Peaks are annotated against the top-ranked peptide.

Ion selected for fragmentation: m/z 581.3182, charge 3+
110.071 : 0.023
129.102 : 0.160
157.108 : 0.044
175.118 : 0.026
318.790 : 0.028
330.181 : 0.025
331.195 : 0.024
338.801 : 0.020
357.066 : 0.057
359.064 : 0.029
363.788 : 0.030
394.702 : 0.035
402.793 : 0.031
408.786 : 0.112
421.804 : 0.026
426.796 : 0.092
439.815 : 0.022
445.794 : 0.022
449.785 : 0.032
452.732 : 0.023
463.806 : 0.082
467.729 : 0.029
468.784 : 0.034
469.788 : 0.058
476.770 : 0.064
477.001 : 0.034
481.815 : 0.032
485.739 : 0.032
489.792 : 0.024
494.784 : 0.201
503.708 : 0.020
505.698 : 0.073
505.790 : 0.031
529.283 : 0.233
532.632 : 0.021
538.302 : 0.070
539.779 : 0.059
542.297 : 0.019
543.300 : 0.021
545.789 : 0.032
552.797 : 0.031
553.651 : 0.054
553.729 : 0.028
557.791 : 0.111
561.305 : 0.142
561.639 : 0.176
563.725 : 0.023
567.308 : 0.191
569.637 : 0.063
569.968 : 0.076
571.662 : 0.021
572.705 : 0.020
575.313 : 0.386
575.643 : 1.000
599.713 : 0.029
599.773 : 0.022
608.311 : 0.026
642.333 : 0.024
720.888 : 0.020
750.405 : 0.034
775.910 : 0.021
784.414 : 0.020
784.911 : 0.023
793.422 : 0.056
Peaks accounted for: 157.108 is y1-H2O, 175.118 is y1, 330.181 is y5^2, 394.702 is y6^2, 485.739 is y8-H2O^2, 538.302 is y13^3, 542.297 is b9^2, 575.313 is p-H2O^3, 575.643 is p-NH3^3, 608.311 is y10^2, 642.333 is b11^2, 784.414 is b13^2, 784.911 is b13^2 M+1
Interpretation: EKLRRAAEEAERQR
Probability: 90%
Chemical formula: C70H124N28O24; Precursor error: -0.9 ppm; Matched intensity: 37%; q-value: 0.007; Source protein: Hepatocyte growth factor-regulated tyrosine kinase substrate (HGS, O14964); Order taken from the database: K2-R4, R5-E8, A10-E11, R12-Q13

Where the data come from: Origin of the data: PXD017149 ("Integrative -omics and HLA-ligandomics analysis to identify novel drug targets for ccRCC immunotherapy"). Taxonomy: Homo sapiens. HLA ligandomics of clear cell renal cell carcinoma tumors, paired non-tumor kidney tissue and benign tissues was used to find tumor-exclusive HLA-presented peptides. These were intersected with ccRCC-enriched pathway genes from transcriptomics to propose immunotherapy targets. Experimental condition: material: tumor tissue; clinical group: clear cell renal cell carcinoma; extract: HLA class II peptides (Tü39 and L243 immunoprecipitation). The workflow contained no protease digestion step. Acquisition: HCD on LTQ Orbitrap.